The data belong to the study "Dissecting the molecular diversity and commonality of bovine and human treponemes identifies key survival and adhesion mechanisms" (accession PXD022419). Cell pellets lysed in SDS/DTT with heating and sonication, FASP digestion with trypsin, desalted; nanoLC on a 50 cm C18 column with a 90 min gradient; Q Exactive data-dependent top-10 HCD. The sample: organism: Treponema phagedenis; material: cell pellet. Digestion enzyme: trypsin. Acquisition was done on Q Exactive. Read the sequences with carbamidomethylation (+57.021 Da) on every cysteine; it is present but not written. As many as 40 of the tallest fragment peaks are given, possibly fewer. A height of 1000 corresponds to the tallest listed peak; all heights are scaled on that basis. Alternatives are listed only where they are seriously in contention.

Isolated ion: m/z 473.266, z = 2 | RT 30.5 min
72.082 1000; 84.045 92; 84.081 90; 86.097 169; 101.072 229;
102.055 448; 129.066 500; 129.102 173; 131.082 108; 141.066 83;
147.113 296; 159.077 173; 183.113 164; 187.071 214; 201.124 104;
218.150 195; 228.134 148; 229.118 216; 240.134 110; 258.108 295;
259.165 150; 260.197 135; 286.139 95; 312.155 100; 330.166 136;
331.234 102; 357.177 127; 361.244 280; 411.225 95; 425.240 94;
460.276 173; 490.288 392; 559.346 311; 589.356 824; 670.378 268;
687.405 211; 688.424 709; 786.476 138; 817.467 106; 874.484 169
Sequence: AGEVVETLK
Posterior probability: 0.85
Close rivals: AGEVVETIK (0.10)
Mass alone cannot separate the I and L versions.
Molecular formula: C41H72N10O15 | Observed mass: 944.517 Da
Assignments for the leading candidate:
| m/z | ion |
|---|---|
| 147.113 | y_1 |
| 260.197 | y_2 |
| 361.244 | y_3 |
| 490.288 | y_4 |
| 589.356 | y_5 |
| 688.424 | y_6 |
| 817.467 | y_7 |
| 874.484 | y_8 |
| 129.066 | b_2 |
| 258.108 | b_3 |
| 357.177 | b_4 |
| 129.102 | y_1-H2O |
| 101.072 | a_2 |
| 187.071 | int GE |
| 201.124 | int EV-CO |
| 229.118 | int EV |
| 286.139 | int GEV |
| 312.155 | int VET-H2O |
| 330.166 | int VET |
| 72.082 | imm. V |
| 84.045 | imm. E-H2O |
| 84.081 | imm. K-NH3 |
| 86.097 | imm. L/I |
| 102.055 | imm. E |
Likely interfering peptide: GTVQVEIAK/2 at m/z 472.78, with b_2 159.077, y_2 218.150, y_3 331.234, y_4 460.276, y_5 559.346, y_6 687.405, y_7 786.476